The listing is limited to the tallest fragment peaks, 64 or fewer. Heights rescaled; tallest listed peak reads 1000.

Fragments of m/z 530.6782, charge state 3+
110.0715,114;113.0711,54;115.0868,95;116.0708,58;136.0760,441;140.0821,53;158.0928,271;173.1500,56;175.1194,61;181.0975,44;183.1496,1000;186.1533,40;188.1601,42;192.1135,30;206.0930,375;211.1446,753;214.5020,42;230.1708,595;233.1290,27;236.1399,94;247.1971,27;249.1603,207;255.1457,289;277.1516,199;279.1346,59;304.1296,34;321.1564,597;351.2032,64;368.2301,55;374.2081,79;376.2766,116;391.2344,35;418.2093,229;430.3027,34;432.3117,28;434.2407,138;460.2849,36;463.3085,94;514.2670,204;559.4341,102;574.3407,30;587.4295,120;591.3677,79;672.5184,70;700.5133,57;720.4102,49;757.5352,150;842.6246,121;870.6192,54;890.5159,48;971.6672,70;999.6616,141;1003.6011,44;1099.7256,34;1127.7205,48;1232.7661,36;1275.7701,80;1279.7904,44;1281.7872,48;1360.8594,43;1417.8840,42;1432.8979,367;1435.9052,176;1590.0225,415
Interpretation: [TMT6plex]-K[TMT6plex]LGLEQSK[TMT6plex]
Estimated confidence: probable
Competing matches: none found
PTMs: a TMT 6/10/11-plex tag on the N-terminus, a TMT 6/10/11-plex tag on K1 and a TMT 6/10/11-plex tag on K8 | Molecular formula: C63[13C]12H131N14[15N]3O19 | Precursor mass error: +0.4 ppm | Matched intensity: 26% | Bond coverage: 7 of 7 | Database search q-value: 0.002 | Source protein: Pseudouridylate synthase RPUSD4, mitochondrial (RPUSD4, Q96CM3) | Location: 307-314 | Organism: Homo sapiens | Order not fixed by the main ion series: none
Annotated peaks: 230.1708 -> tag ion | 376.2766 -> y1 | 463.3085 -> y2 | 559.4341 -> a1 | 574.3407 -> y3-NH3 | 587.4295 -> b1 | 591.3677 -> y3 | 672.5184 -> a2 | 700.5133 -> b2 | 720.4102 -> y4 | 757.5352 -> b3 | 842.6246 -> a4 | 870.6192 -> b4 | 890.5159 -> y6 | 971.6672 -> a5 | 999.6616 -> b5 | 1003.6011 -> y7 | 1099.7256 -> a6 | 1127.7205 -> b6 | 1590.0225 -> p

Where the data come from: Material from Homo sapiens was analysed. Experimental condition: strain: iPSC line with NKX2-1 GFP and SFTPC tdTomato reporters; material: iPSC-derived alveolar epithelial type 2 cells; genotype: doxycycline-inducible KRAS G12D in AAVS1; extract: whole proteome; tmt mix: doxycycline vs vehicle. Proteolysis was carried out with trypsin. Spectra from Q Exactive HF-X. The peak lists were processed by MaxQuant, which moves fragments of known charge to their 1+ m/z.